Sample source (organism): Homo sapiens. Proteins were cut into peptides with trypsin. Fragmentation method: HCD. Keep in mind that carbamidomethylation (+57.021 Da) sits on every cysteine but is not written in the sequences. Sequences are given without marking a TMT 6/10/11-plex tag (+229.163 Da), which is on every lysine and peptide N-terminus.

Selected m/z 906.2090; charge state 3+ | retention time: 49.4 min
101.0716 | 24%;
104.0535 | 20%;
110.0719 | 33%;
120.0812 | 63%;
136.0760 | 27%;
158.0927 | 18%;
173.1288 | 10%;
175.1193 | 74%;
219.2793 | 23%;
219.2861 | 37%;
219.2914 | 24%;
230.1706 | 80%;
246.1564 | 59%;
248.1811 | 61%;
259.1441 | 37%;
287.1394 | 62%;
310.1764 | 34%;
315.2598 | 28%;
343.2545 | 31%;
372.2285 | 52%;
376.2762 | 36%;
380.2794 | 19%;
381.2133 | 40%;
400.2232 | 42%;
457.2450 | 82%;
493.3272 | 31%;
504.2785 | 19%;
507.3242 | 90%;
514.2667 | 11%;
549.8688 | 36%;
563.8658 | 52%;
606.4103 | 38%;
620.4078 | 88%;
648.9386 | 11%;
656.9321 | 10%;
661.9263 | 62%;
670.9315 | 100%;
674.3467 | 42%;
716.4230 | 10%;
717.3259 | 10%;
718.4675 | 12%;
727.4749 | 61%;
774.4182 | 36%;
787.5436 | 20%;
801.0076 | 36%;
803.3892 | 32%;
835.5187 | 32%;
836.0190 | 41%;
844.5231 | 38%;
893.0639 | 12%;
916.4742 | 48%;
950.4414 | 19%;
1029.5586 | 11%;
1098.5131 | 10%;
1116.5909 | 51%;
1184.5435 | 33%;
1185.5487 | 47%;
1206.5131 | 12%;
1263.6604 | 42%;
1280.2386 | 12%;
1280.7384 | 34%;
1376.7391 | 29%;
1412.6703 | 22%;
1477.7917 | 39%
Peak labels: 120.0812 is imm(F), 158.0927 is y1-NH3, 175.1193 is y1, 230.1706 is tag ion, 246.1564 is y2, 315.2598 is a1, 343.2545 is b1, 507.3242 is b5++, 563.8658 is b6++, 620.4078 is b7++, 661.9263 is b8-H2O++, 670.9315 is b8++, 674.3467 is y6, 718.4675 is b9-H2O++, 727.4749 is b9++, 787.5436 is b3, 801.0076 is b10++, 803.3892 is y7, 835.5187 is b11-H2O++, 836.0190 is b11-NH3++, 844.5231 is b11++, 916.4742 is y8, 1029.5586 is y9, 1116.5909 is y10, 1263.6604 is y11, 1376.7391 is y12, 1477.7917 is y13
Possible identities:
- LSKPELLTLFSILEGELEAR	0.99
Molecular formula: C119[13C]8H212N26[15N]2O36
Share of listed intensity explained: 54%
Backbone bonds with an ion: 14 of 19
Protein match: CTTNBP2 N-terminal-like protein (CTTNBP2NL, Q9P2B4)
Location: 6-25
Precursor neutral mass: 2715.605 Da
Order not shown by the fragments: S2-K3, P4-E5, G15-E18